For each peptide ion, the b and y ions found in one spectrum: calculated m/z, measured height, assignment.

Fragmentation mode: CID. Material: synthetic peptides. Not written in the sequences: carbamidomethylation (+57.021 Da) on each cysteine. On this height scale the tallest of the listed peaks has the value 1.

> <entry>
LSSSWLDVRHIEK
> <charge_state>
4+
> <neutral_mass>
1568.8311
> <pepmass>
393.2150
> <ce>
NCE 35
| peak_mz | I(rel) | assignment |
| ----- | ----- | ----- |
| 147.113 | 0.08 | y1 |
| 176.104 | 0.01 | y4+++ |
| 195.123 | 0.01 | y3++ |
| 201.123 | 0.14 | b2 |
| 228.138 | 0.01 | y5+++ |
| 261.161 | 0.40 | y6+++ |
| 276.155 | 0.02 | y2 |
| 288.155 | 0.02 | b3 |
| 299.503 | 0.04 | y7+++ |
| 337.198 | 0.13 | y8+++ |
| 341.703 | 0.02 | y5++ |
| 375.187 | 0.14 | b4 |
| 389.239 | 0.01 | y3 |
| 391.238 | 0.01 | y6++ |
| 399.224 | 0.02 | y9+++ |
| 428.235 | 0.08 | y10+++ |
| 432.235 | 0.01 | b11+++ |
| 448.751 | 0.61 | y7++ |
| 457.246 | 1.00 | y11+++ |
| 475.249 | 0.14 | b12+++ |
| 486.256 | 0.65 | y12+++ |
| 505.293 | 0.44 | y8++ |
| 522.777 | 0.01 | b9++ |
| 526.298 | 0.03 | y4 |
| 561.267 | 0.06 | b5 |
| 591.307 | 0.01 | b10++ |
| 598.333 | 0.43 | y9++ |
| 641.849 | 0.41 | y10++ |
| 674.351 | 0.01 | b6 |
| 682.399 | 0.01 | y5 |
| 685.365 | 0.04 | y11++ |
| 712.370 | 0.01 | b12++ |
| 781.468 | 0.01 | y6 |
| 789.378 | 0.02 | b7 |
| 896.495 | 0.01 | y7 |

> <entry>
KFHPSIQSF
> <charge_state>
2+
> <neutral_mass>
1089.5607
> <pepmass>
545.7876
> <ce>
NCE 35
| peak_mz | I(rel) | assignment |
| ----- | ----- | ----- |
| 166.086 | 0.07 | y1 |
| 253.118 | 0.23 | y2 |
| 276.171 | 0.12 | b2 |
| 299.161 | 0.01 | b5++ |
| 355.703 | 0.02 | b6++ |
| 381.177 | 0.09 | y3 |
| 408.206 | 0.02 | y7++ |
| 413.230 | 0.91 | b3 |
| 419.732 | 0.20 | b7++ |
| 463.248 | 0.50 | b8++ |
| 494.261 | 0.03 | y4 |
| 510.282 | 0.07 | b4 |
| 581.293 | 0.02 | y5 |
| 597.314 | 0.04 | b5 |
| 678.346 | 1.00 | y6 |
| 710.398 | 0.22 | b6 |
| 815.405 | 0.11 | y7 |
| 838.457 | 0.37 | b7 |
| 925.489 | 0.05 | b8 |
| 962.473 | 0.05 | y8 |

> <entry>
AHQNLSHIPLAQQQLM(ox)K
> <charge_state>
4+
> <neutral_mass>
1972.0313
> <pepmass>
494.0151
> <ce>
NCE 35
| peak_mz | I(rel) | assignment |
| ----- | ----- | ----- |
| 147.113 | 0.04 | y1 |
| 169.085 | 0.01 | b3++ |
| 204.120 | 0.01 | y3++ |
| 209.103 | 0.01 | b2 |
| 226.106 | 0.01 | b4++ |
| 263.465 | 0.01 | b7+++ |
| 268.149 | 0.03 | y4++ |
| 282.648 | 0.01 | b5++ |
| 294.148 | 0.10 | y2 |
| 301.159 | 0.01 | b8+++ |
| 326.164 | 0.01 | b6++ |
| 332.178 | 0.11 | y5++ |
| 333.510 | 0.02 | b9+++ |
| 337.162 | 0.01 | b3 |
| 371.205 | 0.03 | b10+++ |
| 394.694 | 0.01 | b7++ |
| 394.884 | 0.30 | b11+++ |
| 396.208 | 0.17 | y6++ |
| 407.232 | 0.24 | y3 |
| 431.726 | 0.08 | y7++ |
| 437.570 | 0.73 | b12+++ |
| 451.205 | 0.09 | b4 |
| 451.236 | 0.09 | b8++ |
| 470.590 | 0.02 | y12+++ |
| 499.762 | 0.09 | b9++ |
| 508.285 | 0.01 | y13+++ |
| 522.943 | 0.26 | b14+++ |
| 535.291 | 0.34 | y4 |
| 546.299 | 0.01 | y14+++ |
| 556.304 | 1.00 | b10++ |
| 560.637 | 0.23 | b15+++ |
| 564.289 | 0.01 | b5 |
| 591.823 | 0.79 | b11++ |
| 609.649 | 0.96 | b16+++ |
| 651.321 | 0.01 | b6 |
| 655.852 | 0.40 | b12++ |
| 661.866 | 0.02 | y11++ |
| 663.349 | 0.53 | y5 |
| 705.382 | 0.01 | y12++ |
| 719.881 | 0.06 | b13++ |
| 783.910 | 0.09 | b14++ |
| 788.380 | 0.01 | b7 |
| 791.408 | 0.04 | y6 |
| 840.452 | 0.04 | b15++ |
| 862.445 | 0.01 | y7 |
| 901.464 | 0.03 | b8 |
| 913.970 | 0.01 | b16++ |
| 975.529 | 0.01 | y8 |
| 1111.601 | 0.01 | b10 |
| 1182.638 | 0.01 | b11 |